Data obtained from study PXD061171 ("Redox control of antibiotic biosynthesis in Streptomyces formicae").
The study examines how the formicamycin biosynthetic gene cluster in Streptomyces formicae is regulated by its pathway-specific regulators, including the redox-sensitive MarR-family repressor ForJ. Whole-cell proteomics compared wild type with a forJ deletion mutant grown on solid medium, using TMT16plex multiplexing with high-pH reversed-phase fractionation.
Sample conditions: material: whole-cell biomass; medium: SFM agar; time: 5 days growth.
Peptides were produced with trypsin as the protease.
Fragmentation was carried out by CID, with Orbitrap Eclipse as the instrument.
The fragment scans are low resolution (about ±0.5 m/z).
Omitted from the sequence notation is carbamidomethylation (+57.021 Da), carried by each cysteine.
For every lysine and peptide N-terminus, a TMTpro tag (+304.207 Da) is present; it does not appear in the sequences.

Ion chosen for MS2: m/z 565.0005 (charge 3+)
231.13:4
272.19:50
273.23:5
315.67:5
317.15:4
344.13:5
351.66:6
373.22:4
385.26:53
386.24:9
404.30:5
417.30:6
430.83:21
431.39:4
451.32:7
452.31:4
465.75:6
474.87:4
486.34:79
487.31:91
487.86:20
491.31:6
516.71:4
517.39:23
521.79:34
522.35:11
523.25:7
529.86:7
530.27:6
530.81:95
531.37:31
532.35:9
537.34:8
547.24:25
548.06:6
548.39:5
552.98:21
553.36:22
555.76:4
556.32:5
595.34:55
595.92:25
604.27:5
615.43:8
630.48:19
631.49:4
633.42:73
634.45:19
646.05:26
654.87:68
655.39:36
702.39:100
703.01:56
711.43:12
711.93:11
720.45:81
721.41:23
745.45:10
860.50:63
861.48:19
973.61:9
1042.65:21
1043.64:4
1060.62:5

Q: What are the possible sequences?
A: VLIDDLSFTLPR
Certainty: 0.99

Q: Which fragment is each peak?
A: y2+ at 272.19, y3+ at 385.26, y3+ M+1 at 386.24, b1+ at 404.30, y7++ at 417.30, b5++ at 430.83, y8-H2O++ at 465.75, y8++ at 474.87, y4+ at 486.34, b6++ at 487.31, b2+ at 517.39, b7-H2O++ at 521.79, b7++ at 530.81, b8-H2O++ at 595.34, b8++ at 604.27, y5-H2O+ at 615.43, b3+ at 630.48, b3+ M+1 at 631.49, y5+ at 633.42, y5+ M+1 at 634.45, b9++ at 654.87, b10-H2O++ at 702.39, b10++ at 711.43, y6+ at 720.45, y6+ M+1 at 721.41, b4+ at 745.45, b5+ at 860.50, b5+ M+1 at 861.48, b6+ at 973.61, b7-H2O+ at 1042.65, b7-H2O+ M+1 at 1043.64, b7+ at 1060.62

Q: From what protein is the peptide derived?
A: Energy-dependent translational throttle protein EttA (ettA, A0A291Q8M3), residues 335 to 346.